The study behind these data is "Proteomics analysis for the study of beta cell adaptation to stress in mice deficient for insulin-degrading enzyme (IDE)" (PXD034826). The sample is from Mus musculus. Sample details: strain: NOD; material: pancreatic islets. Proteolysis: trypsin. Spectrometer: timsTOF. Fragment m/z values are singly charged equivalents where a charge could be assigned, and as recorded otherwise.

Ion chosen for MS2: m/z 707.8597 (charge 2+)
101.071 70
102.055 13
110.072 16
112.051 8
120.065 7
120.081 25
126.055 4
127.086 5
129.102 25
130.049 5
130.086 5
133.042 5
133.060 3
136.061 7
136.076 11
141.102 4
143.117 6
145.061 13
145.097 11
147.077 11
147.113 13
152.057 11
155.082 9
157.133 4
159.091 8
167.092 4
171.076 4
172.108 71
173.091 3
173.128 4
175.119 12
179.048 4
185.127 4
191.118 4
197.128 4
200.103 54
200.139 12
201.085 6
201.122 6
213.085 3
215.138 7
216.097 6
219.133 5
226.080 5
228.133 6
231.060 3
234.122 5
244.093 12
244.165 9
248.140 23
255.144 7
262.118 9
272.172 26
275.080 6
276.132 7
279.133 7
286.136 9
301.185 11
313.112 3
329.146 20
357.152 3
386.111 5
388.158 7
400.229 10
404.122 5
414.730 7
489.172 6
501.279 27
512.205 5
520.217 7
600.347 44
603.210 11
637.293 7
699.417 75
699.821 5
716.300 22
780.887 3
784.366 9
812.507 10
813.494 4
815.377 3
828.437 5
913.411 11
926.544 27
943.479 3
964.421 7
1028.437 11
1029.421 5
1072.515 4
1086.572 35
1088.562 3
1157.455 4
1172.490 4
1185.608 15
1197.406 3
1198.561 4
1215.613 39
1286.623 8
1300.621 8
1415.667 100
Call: [Carbamidomethyl]-AAEC[Carbamidomethyl]NIVVTQPR (fair)
Interpreted peaks: 175.12 is y1+; 272.17 is y2+; 400.23 is y3+; 501.28 is y4+; 600.35 is y5+; 699.42 is y6+; 812.51 is y7+; 926.54 is y8+; 1086.57 is y9+; 1215.61 is y10+; 200.10 is b2+; 329.15 is b3+; 489.17 is b4+; 603.21 is b5+; 716.30 is b6+; 815.38 is b7+; 255.14 is y2-NH3+; 101.07 is a1+; 172.11 is a2+; 173.09 is internal AE-CO; 173.13 is internal VT-CO; 200.14 is internal NI-CO; 201.09 is internal AE; 201.12 is internal VT; 228.13 is internal NI; 275.08 is internal C[Carbamidomethyl]N; 386.11 is internal EC[Carbamidomethyl]N-H2O; 404.12 is internal EC[Carbamidomethyl]N; 102.06 is E immonium; 133.04 is C(cam) immonium